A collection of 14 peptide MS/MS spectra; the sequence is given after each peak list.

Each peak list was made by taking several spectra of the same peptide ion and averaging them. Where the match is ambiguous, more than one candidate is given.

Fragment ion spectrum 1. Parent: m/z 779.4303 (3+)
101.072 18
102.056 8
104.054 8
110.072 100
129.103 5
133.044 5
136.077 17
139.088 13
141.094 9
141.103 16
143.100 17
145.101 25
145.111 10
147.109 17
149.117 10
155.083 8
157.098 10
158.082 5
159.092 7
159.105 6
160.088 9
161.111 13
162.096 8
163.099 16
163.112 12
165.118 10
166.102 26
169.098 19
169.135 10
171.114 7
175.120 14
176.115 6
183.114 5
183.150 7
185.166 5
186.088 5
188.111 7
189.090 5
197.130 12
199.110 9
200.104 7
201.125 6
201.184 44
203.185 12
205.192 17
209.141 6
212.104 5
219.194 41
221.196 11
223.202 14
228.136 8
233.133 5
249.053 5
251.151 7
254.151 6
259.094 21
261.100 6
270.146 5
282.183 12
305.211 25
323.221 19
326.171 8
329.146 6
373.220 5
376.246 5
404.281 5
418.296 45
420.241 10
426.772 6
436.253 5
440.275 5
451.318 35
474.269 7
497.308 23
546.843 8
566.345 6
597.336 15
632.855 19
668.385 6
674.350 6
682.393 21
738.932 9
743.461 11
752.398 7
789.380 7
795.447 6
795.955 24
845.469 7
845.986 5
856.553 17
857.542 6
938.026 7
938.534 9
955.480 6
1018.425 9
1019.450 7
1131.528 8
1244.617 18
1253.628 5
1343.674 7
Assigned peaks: 175.120 y1 +R, 373.220 y3 +PT, 474.269 y4 +T, 674.350 y6 +AE, 789.380 y7 +D, 1018.425 y9 +ND, 1131.528 y10 +L, 1244.617 y11 +L, 1343.674 y12 +V, 418.296 b1 +[iTRAQ8plex]-I, 743.461 b4 +PVE, 856.553 b5 +L, 497.308 b6²⁺ +H, 546.843 b7²⁺ +V, 326.171 internal-PVE, 102.056 imm(E), 110.072 imm(H), 305.211 cleaved tag, 857.542 b5 isotope
Suggested sequence: [iTRAQ8plex]-IPVELHVLLNDDAETPTR (confidence 99%)
PTMs: an iTRAQ 8-plex tag on the N-terminus; Formula: C96[13C]7H170N27[15N]O33; Calculated mass: 2335.2690 Da; Intensity explained: 27%; From protein: Glutaredoxin 2 (grxB, P0AC59)

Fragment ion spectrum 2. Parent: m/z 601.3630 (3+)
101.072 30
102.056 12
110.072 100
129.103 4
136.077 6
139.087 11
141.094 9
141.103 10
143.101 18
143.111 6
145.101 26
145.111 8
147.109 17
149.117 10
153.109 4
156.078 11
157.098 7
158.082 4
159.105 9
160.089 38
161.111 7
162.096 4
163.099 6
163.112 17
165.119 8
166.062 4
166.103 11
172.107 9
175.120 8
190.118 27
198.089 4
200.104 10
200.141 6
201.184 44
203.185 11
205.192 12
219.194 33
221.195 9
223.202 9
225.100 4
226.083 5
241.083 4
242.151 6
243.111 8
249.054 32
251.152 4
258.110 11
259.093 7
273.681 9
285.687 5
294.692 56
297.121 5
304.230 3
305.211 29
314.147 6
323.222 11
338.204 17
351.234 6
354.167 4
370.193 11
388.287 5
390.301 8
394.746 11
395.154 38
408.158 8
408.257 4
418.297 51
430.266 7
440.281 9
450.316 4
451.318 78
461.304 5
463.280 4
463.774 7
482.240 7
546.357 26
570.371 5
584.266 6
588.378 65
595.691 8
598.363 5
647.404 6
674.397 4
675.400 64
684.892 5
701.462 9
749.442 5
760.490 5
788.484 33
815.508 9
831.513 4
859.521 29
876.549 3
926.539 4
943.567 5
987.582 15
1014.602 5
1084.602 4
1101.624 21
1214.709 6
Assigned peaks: 451.318 y1 +K[iTRAQ8plex], 588.378 y2 +H, 294.692 y2²⁺, 701.462 y3 +I, 351.234 y3²⁺, 815.508 y4 +N, 408.257 y4²⁺, 943.567 y5 +Q, 1014.602 y6 +A, 418.297 b1 +[iTRAQ8plex]-I, 546.357 b2 +Q, 675.400 b3 +E, 788.484 b4 +L, 859.521 b5 +A, 987.582 b6 +Q, 1101.624 b7 +N, 1214.709 b8 +I, 570.371 y2-H2O, 926.539 y5-NH3, 463.774 y5-NH3²⁺, 1084.602 b7-NH3, 390.301 a1, 647.404 a3, 760.490 a4, 595.691 p-NH3³⁺, 172.107 internal-AQ-CO, 200.104 internal-AQ, 243.111 internal-QN, 251.152 internal-IH, 258.110 internal-QE, 314.147 internal-AQN, 101.072 imm(Q), 102.056 imm(E), 110.072 imm(H), 305.211 cleaved tag
Suggested sequence: [iTRAQ8plex]-IQELAQNIHK[iTRAQ8plex] (confidence 99%)
PTMs: an iTRAQ 8-plex tag on the N-terminus and an iTRAQ 8-plex tag on K10; Formula: C66[13C]14H136N22[15N]2O22; Calculated mass: 1801.0671 Da; Intensity explained: 53%; From protein: Inducible lysine decarboxylase (cadA, P0A9H3)

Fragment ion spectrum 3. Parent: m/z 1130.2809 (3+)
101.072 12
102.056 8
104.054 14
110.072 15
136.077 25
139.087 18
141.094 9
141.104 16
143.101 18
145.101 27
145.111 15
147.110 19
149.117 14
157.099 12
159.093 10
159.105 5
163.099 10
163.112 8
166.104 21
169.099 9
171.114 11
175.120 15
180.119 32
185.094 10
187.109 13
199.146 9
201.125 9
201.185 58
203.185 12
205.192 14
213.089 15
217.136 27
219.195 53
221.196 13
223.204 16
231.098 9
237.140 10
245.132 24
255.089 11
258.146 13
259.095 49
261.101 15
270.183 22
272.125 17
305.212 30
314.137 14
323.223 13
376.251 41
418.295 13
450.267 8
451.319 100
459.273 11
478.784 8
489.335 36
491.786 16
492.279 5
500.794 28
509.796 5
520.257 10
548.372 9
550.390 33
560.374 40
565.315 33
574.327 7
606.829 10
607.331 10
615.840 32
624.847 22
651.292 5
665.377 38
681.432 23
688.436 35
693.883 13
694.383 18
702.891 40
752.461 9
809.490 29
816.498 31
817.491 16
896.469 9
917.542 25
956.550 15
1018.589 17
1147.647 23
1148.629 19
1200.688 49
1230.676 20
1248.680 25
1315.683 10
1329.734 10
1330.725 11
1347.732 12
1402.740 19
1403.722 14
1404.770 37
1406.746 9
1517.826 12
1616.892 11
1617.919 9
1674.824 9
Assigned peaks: 451.319 y1 +K[iTRAQ8plex], 550.390 y2 +V, 681.432 y3 +M, 752.461 y4 +A, 809.490 y5 +G, 956.550 y6 +F, 478.784 y6²⁺, 1200.688 y8 +PF, 1402.740 y10 +SD, 376.251 b1 +[iTRAQ8plex]-A, 489.335 b2 +L, 560.374 b3 +A, 688.436 b4 +Q, 816.498 b5 +Q, 917.542 b6 +T, 1018.589 b7 +T, 1147.647 b8 +E, 1248.680 b9 +T, 1347.732 b10 +V, 1404.770 b11 +G, 1406.746 y24-NH3²⁺, 1230.676 b9-H2O, 1329.734 b10-H2O, 1330.725 b10-NH3, 258.146 internal-TVG, 270.183 internal-VGL, 272.125 internal-VGD, 520.257 internal-PFFGA, 651.292 internal-PFFGAM, 101.072 imm(Q), 102.056 imm(E), 104.054 imm(M), 305.212 cleaved tag, 817.491 b5 isotope, 1403.722 y10 isotope
Suggested sequence: [iTRAQ8plex]-ALAQQTTETVGLVVGDVSDPFFGAMVK[iTRAQ8plex] (confidence 99%)
PTMs: an iTRAQ 8-plex tag on the N-terminus and an iTRAQ 8-plex tag on K27; Formula: C138[13C]14H246N36[15N]2O46S; Calculated mass: 3387.8210 Da; Intensity explained: 43%; From protein: HTH-type transcriptional regulator GalR (galR, P03024)

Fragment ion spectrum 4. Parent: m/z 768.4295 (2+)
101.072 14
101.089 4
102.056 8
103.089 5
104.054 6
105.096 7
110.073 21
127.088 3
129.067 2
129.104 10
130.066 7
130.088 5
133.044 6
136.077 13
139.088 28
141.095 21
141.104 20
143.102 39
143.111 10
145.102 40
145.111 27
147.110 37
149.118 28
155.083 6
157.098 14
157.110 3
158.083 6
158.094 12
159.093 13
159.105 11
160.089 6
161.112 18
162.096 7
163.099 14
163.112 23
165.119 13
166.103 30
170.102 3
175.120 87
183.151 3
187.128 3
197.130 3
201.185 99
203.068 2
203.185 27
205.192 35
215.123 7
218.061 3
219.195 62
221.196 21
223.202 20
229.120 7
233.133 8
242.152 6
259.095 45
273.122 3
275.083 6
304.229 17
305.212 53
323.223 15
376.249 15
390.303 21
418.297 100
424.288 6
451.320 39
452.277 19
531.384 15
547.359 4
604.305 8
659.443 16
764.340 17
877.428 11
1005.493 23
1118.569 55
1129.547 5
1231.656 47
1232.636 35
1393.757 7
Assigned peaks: 175.120 y1 +R, 604.305 y6, 764.340 y7 +C[Carbamidomethyl], 877.428 y8 +I, 1005.493 y9 +Q, 1118.569 y10 +I, 418.297 b1 +[iTRAQ8plex]-I, 531.384 b2 +I, 659.443 b3 +Q, 157.110 y1-H2O, 158.094 y1-NH3, 273.122 y2-NH3, 390.303 a1, 275.083 internal-C[Carbamidomethyl]GG, 101.072 imm(Q), 133.044 imm(C(cam)), 305.212 cleaved tag
Suggested sequence: [iTRAQ8plex]-IIQIC[Carbamidomethyl]GGLSDR (confidence 99%)
PTMs: an iTRAQ 8-plex tag on the N-terminus and carbamidomethylation on C5; Formula: C58[13C]7H114N19[15N]O20S; Calculated mass: 1534.8444 Da; Intensity explained: 30%; From protein: Elongation factor 4 (lepA, P60785)

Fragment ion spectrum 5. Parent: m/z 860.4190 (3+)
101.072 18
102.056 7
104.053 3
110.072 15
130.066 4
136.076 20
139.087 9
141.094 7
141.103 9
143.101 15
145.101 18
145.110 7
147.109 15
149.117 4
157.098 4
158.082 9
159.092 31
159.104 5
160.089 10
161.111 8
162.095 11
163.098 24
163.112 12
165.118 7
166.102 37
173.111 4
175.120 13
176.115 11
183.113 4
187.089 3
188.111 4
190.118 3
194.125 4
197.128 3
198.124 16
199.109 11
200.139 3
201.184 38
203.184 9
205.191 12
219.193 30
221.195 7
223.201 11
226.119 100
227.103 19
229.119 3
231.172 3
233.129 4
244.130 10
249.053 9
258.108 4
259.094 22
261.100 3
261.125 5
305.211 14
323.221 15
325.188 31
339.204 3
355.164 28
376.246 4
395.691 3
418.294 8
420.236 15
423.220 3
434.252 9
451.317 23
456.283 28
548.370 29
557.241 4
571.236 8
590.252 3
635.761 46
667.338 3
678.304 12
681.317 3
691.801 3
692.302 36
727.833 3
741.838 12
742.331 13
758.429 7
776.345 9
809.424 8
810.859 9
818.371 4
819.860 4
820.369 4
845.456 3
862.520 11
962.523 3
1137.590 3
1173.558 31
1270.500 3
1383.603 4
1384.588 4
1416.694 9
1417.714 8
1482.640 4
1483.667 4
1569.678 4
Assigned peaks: 231.172 y2 +VL, 456.283 y4 +PQ, 434.252 b1 +[iTRAQ8plex]-E, 681.317 b3 +C[Carbamidomethyl]S, 818.371 b4 +H, 571.236 b6²⁺ +YC[Carbamidomethyl], 1270.500 b7 +E, 635.761 b7²⁺, 1383.603 b8 +L, 692.302 b8²⁺, 1482.640 b9 +V, 741.838 b9²⁺, 1569.678 b10 +S, 809.424 y7-NH3, 776.345 b10-H2O²⁺, 819.860 b11-H2O²⁺, 101.072 imm(Q), 102.056 imm(E), 110.072 imm(H), 136.076 imm(Y), 305.211 cleaved tag, 742.331 b9²⁺ isotope, 820.369 b11-H2O²⁺ isotope, 1384.588 b8 isotope, 1483.667 b9 isotope
Suggested sequence: [iTRAQ8plex]-EC[Carbamidomethyl]SHYC[Carbamidomethyl]ELVSSPEQIPQVL (confidence 99%)
PTMs: an iTRAQ 8-plex tag on the N-terminus, carbamidomethylation on C2 and carbamidomethylation on C6; Formula: C104[13C]7H175N28[15N]O37S2; Calculated mass: 2578.2350 Da; Intensity explained: 24%; From protein: Pyruvate dehydrogenase [ubiquinone] (poxB, P07003)

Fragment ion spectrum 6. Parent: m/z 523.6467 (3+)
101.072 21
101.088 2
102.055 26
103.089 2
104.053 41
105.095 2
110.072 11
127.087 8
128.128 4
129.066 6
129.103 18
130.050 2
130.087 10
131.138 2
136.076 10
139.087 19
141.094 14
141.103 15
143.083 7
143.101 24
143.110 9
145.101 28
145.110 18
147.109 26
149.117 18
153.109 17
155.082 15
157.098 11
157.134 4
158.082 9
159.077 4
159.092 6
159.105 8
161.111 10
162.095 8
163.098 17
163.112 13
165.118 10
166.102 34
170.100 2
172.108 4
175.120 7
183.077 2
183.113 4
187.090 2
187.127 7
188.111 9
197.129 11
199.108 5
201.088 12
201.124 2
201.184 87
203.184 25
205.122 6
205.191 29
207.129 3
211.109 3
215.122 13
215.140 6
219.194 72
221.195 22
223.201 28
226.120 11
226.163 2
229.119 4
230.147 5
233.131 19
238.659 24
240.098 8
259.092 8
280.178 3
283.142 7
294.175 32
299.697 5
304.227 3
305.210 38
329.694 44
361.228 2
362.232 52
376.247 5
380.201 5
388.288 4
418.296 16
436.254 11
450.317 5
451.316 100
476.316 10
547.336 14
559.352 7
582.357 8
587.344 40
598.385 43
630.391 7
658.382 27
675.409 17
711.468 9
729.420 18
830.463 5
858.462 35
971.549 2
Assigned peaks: 451.316 y1 +K[iTRAQ8plex], 226.163 y1²⁺, 598.385 y2 +F, 299.697 y2²⁺, 711.468 y3 +I, 362.232 b1 +[iTRAQ8plex]-G, 587.344 b3 +PQ, 658.382 b4 +A, 729.420 b5 +A, 858.462 b6 +E, 971.549 b7 +I, 559.352 a3, 630.391 a4, 830.463 a6, 101.072 imm(Q), 102.055 imm(E), 305.210 cleaved tag
Suggested sequence: [iTRAQ8plex]-GPQAAEIFK[iTRAQ8plex] (confidence 99%)
PTMs: an iTRAQ 8-plex tag on the N-terminus and an iTRAQ 8-plex tag on K9; Formula: C58[13C]14H117N17[15N]2O19; Calculated mass: 1567.9184 Da; Intensity explained: 29%; From protein: Molybdate-binding protein ModA (modA, P37329)

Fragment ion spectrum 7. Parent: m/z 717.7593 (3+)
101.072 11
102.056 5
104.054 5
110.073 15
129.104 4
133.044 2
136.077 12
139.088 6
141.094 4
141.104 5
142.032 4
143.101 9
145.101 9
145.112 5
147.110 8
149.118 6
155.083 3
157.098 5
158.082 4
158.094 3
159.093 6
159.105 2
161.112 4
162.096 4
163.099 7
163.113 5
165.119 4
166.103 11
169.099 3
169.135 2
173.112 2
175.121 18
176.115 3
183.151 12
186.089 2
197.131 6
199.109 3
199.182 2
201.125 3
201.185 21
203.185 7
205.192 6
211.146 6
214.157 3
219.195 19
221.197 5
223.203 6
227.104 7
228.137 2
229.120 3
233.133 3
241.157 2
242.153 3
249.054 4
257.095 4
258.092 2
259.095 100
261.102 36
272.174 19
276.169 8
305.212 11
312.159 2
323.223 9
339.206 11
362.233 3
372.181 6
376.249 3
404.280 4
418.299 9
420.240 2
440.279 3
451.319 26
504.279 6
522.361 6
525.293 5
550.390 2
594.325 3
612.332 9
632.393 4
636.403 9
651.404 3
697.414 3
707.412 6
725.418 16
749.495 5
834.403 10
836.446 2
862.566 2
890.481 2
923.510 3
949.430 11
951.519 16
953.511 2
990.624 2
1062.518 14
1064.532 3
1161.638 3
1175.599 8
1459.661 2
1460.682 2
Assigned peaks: 451.319 y1 +K[iTRAQ8plex], 522.361 y2 +A, 636.403 y3 +N, 749.495 y4 +L, 862.566 y5 +L, 990.624 y6 +Q, 362.233 b1 +[iTRAQ8plex]-G, 525.293 b2 +Y, 612.332 b3 +S, 725.418 b4 +L, 951.519 b6 +PE, 1161.638 b8 +PI, 594.325 b3-H2O, 707.412 b4-H2O, 697.414 a4, 923.510 a6, 101.072 imm(Q), 102.056 imm(E), 136.077 imm(Y), 305.212 cleaved tag
Suggested sequence: [iTRAQ8plex]-GYSLPEPIQLLNAK[iTRAQ8plex] (confidence 99%)
PTMs: an iTRAQ 8-plex tag on the N-terminus and an iTRAQ 8-plex tag on K14; Formula: C85[13C]14H163N23[15N]2O27; Calculated mass: 2150.2561 Da; Intensity explained: 21%; From protein: Bifunctional ligase/repressor BirA (birA, P06709)

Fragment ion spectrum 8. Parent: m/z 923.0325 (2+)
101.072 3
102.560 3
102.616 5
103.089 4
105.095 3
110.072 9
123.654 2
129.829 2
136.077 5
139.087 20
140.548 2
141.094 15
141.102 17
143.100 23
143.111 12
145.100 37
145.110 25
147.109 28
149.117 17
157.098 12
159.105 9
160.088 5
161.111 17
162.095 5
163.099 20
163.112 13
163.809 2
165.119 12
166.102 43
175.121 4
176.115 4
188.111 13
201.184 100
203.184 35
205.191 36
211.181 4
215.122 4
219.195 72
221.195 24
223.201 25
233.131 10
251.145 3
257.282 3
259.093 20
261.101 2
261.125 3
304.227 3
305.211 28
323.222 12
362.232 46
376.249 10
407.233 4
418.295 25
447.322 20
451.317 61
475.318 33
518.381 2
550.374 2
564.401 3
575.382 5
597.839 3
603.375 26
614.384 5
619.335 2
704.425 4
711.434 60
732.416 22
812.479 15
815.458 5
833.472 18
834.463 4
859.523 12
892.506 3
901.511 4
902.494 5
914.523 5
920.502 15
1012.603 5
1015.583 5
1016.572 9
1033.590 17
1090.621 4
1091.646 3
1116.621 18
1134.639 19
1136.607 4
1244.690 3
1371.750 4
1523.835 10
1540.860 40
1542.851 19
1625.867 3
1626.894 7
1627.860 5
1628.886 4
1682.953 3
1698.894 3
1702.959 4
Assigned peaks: 451.317 y1 +K[iTRAQ8plex], 614.384 y2 +Y, 711.434 y3 +P, 812.479 y4 +T, 1012.603 y6 +SL, 362.232 b1 +[iTRAQ8plex]-G, 475.318 b2 +L, 603.375 b3 +Q, 732.416 b4 +E, 833.472 b5 +T, 920.502 b6 +S, 1033.590 b7 +L, 1134.639 b8 +T, 815.458 b5-H2O, 902.494 b6-H2O, 1015.583 b7-H2O, 1016.572 b7-NH3, 1116.621 b8-H2O, 447.322 a2, 575.382 a3, 704.425 a4, 892.506 a6, 914.523 p-NH3²⁺, 101.072 imm(Q), 136.077 imm(Y), 305.211 cleaved tag, 834.463 b5 isotope
Suggested sequence: [iTRAQ8plex]-GLQETSLTPYK[iTRAQ8plex] (confidence 99%)
PTMs: an iTRAQ 8-plex tag on the N-terminus and an iTRAQ 8-plex tag on K11; Formula: C69[13C]14H137N19[15N]2O25; Calculated mass: 1844.0505 Da; Intensity explained: 33%; From protein: Transcriptional regulatory protein RstA (rstA, P52108)

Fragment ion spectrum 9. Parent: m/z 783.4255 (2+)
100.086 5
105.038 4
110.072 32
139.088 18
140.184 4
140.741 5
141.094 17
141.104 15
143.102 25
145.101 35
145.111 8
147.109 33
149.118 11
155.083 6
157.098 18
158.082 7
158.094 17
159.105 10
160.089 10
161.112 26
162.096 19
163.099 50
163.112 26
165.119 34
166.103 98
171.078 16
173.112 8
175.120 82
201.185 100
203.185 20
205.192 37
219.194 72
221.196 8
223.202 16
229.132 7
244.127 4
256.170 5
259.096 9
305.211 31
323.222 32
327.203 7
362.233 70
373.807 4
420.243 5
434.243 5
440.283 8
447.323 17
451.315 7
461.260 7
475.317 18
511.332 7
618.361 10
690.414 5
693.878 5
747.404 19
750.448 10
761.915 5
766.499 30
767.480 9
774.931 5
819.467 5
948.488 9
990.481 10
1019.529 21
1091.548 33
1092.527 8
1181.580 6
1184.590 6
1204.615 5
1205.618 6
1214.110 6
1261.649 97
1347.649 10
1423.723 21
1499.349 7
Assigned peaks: 175.120 y1 +R, 434.243 y4 +STA, 618.361 y6 +AI, 747.404 y7 +E, 990.481 y9 +NE, 1091.548 y10 +T, 1204.615 y11 +I, 362.233 b1 +[iTRAQ8plex]-G, 475.317 b2 +I, 690.414 b4 +TN, 819.467 b5 +E, 948.488 b6 +E, 1019.529 b7 +A, 158.094 y1-NH3, 229.132 y2-NH3, 447.323 a2, 774.931 p-NH3²⁺, 305.211 cleaved tag, 1205.618 y11 isotope
Suggested sequence: [iTRAQ8plex]-GITNEEAISTAR (confidence 99%)
PTMs: an iTRAQ 8-plex tag on the N-terminus; Formula: C58[13C]7H112N19[15N]O24; Calculated mass: 1564.8364 Da; Intensity explained: 25%; From protein: Cysteine synthase A (cysK, P0ABK5)

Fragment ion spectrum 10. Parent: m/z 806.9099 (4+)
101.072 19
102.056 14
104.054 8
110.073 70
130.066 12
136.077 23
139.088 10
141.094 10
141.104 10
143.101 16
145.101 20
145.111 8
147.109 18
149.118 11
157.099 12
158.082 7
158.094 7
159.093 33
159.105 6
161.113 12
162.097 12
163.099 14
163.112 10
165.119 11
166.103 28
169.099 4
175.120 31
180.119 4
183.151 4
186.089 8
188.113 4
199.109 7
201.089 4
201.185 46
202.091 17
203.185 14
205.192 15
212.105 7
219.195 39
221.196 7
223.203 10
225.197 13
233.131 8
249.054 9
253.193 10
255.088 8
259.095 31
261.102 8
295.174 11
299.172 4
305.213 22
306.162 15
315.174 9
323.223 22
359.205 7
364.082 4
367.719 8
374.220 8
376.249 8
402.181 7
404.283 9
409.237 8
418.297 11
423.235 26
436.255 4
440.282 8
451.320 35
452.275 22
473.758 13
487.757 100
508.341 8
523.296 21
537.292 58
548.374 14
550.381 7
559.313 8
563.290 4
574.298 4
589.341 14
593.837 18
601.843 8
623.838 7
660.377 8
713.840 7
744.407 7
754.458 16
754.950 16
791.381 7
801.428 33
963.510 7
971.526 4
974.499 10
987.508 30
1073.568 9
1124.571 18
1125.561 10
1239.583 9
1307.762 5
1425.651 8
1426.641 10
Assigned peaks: 175.120 y1 +R, 374.220 y3 +QA, 574.298 y5 +AE, 744.407 y7 +GL, 801.428 y8 +G, 987.508 y9 +W, 1124.571 y10 +H, 1239.583 y11 +N[Deamidated], 1425.651 y13 +GE, 791.381 y15²⁺ +GV, 452.275 b1 +[iTRAQ8plex]-F, 589.341 b2 +H, 295.174 b2²⁺, 660.377 b3 +A, 359.205 b4²⁺ +G, 423.235 b5²⁺ +Q, 974.499 b6 +E, 487.757 b6²⁺, 1073.568 b7 +V, 537.292 b7²⁺, 593.837 b8²⁺ +L, 158.094 y1-NH3, 299.172 internal-GGLA, 402.181 internal-TGWG, 101.072 imm(Q), 102.056 imm(E), 110.073 imm(H), 159.093 imm(W), 305.213 cleaved tag, 1125.561 y10 isotope, 1426.641 y13 isotope
Suggested sequence: [iTRAQ8plex]-FHAGQEVLLTGWGVGEN[Deamidated]HWGGLAEQAR (confidence 99%)
PTMs: an iTRAQ 8-plex tag on the N-terminus and deamidation on N17; Formula: C138[13C]7H214N41[15N]O42; Calculated mass: 3223.6106 Da; Intensity explained: 44%; From protein: Probable acrylyl-CoA reductase AcuI (acuI, P26646)

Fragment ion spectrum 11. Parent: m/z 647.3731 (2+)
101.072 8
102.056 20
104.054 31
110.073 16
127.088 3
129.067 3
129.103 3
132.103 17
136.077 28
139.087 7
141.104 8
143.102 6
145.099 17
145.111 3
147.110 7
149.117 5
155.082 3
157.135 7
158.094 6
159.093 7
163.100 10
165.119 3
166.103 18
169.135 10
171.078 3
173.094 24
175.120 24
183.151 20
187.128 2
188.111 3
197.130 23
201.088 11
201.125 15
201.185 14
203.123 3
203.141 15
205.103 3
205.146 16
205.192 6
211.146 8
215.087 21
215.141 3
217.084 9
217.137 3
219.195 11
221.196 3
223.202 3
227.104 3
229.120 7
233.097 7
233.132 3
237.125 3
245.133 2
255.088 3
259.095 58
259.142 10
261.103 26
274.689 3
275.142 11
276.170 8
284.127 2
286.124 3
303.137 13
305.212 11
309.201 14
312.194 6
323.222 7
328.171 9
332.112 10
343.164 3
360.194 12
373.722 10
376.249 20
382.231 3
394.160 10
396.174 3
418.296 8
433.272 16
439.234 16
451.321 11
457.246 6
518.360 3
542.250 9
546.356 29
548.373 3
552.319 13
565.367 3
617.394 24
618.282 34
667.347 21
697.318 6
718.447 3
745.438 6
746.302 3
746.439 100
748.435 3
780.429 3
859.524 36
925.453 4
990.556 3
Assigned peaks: 132.103 y1 +L, 203.141 y2 +A, 376.249 b1 +[iTRAQ8plex]-A, 433.272 b2 +G, 546.356 b3 +I, 617.394 b4 +A, 746.439 b5 +E, 859.524 b6 +I, 990.556 b7 +M, 518.360 a3, 718.447 a5, 102.056 imm(E), 104.054 imm(M), 305.212 cleaved tag
Suggested sequence: [iTRAQ8plex]-AGIAEIMTAL (confidence 99%)
PTMs: an iTRAQ 8-plex tag on the N-terminus; Formula: C50[13C]7H100N13[15N]O17S; Calculated mass: 1292.7317 Da; Intensity explained: 29%; From protein: Peptidase T (pepT, P29745)

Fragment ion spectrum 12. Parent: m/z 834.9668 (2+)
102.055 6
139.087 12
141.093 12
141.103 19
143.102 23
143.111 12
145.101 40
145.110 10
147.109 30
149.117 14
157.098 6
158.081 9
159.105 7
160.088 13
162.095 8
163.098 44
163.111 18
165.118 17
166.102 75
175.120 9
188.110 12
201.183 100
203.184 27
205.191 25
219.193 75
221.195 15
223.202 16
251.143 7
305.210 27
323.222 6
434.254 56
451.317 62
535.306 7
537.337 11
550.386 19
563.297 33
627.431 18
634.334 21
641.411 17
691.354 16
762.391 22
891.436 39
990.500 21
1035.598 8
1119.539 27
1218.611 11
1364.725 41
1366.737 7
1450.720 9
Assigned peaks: 451.317 y1 +K[iTRAQ8plex], 550.386 y2 +V, 1035.598 y7, 434.254 b1 +[iTRAQ8plex]-E, 563.297 b2 +E, 634.334 b3 +A, 691.354 b4 +G, 762.391 b5 +A, 891.436 b6 +E, 990.500 b7 +V, 1119.539 b8 +E, 1218.611 b9 +V, 535.306 a2, 102.055 imm(E), 305.210 cleaved tag
Suggested sequence: [iTRAQ8plex]-EEAGAEVEVK[iTRAQ8plex] (confidence 99%)
PTMs: an iTRAQ 8-plex tag on the N-terminus and an iTRAQ 8-plex tag on K10; Formula: C58[13C]14H121N17[15N]2O25; Calculated mass: 1667.9191 Da; Intensity explained: 33%; From protein: Large ribosomal subunit protein bL12 (rplL, P0A7K2)

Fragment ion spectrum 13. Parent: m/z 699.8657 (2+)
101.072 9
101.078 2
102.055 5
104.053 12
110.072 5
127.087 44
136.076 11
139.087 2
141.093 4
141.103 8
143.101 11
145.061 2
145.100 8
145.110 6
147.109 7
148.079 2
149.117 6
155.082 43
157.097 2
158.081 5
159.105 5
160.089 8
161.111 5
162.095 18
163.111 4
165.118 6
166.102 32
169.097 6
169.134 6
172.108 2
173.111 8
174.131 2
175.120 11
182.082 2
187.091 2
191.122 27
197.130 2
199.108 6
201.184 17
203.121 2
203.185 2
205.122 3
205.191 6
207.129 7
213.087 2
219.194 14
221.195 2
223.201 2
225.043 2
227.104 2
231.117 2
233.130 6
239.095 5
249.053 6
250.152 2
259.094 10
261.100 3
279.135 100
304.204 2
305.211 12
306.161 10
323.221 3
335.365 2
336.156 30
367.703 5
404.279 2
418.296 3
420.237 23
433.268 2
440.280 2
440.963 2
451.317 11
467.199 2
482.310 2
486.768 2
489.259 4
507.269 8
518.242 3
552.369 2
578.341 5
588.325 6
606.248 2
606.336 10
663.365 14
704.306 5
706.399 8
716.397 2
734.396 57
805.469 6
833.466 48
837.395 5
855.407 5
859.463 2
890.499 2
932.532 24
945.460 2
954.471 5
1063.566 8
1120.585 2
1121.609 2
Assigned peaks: 182.082 y1 +Y, 279.135 y2 +P, 336.156 y3 +G, 467.199 y4 +M, 420.237 b1 +[iTRAQ8plex]-D, 507.269 b2 +S, 606.336 b3 +V, 663.365 b4 +G, 734.396 b5 +A, 833.466 b6 +V, 932.532 b7 +V, 1063.566 b8 +M, 1120.585 b9 +G, 489.259 b2-H2O, 588.325 b3-H2O, 716.397 b5-H2O, 578.341 a3, 706.399 a5, 805.469 a6, 127.087 internal-GP-CO, 155.082 internal-GP, 157.097 internal-VG, 203.121 internal-VM-CO, 231.117 internal-VM, 104.053 imm(M), 136.076 imm(Y), 305.211 cleaved tag
Suggested sequence: [iTRAQ8plex]-DSVGAVVMGPY (confidence 99%)
PTMs: an iTRAQ 8-plex tag on the N-terminus; Formula: C55[13C]7H99N14[15N]O19S; Calculated mass: 1397.7168 Da; Intensity explained: 55%; From protein: ATP synthase subunit alpha (atpA, P0ABB0)

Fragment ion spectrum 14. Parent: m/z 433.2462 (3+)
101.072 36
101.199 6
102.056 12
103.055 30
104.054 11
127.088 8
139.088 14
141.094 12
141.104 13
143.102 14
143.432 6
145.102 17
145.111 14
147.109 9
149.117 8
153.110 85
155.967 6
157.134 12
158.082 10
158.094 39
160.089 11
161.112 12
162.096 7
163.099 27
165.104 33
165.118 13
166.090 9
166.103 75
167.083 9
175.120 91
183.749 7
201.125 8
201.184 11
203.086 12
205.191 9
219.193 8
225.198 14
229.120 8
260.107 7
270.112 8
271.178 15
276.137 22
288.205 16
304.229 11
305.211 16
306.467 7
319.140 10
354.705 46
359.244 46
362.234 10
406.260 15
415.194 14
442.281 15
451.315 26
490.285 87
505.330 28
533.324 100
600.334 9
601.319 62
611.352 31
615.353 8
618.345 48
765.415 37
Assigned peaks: 175.120 y1 +R, 288.205 y2 +L, 359.244 y3 +A, 490.285 y4 +M, 618.345 y5 +Q, 765.415 y6 +F, 533.324 b2 +[iTRAQ8plex]-EV, 158.094 y1-NH3, 271.178 y2-NH3, 601.319 y5-NH3, 406.260 a1, 505.330 a2, 203.086 internal-MA, 260.107 internal-QM, 276.137 internal-FQ, 101.072 imm(Q), 102.056 imm(E), 104.054 imm(M), 305.211 cleaved tag
Suggested sequence: [iTRAQ8plex]-EVFQMALR (confidence 99%)
PTMs: an iTRAQ 8-plex tag on the N-terminus; Formula: C51[13C]7H96N15[15N]O15S; Calculated mass: 1296.7167 Da; Intensity explained: 49%; From protein: Spermidine/putrescine-binding periplasmic protein (potD, P0AFK9)

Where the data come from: Species sampled: Escherichia coli. Fragmentation was carried out by HCD.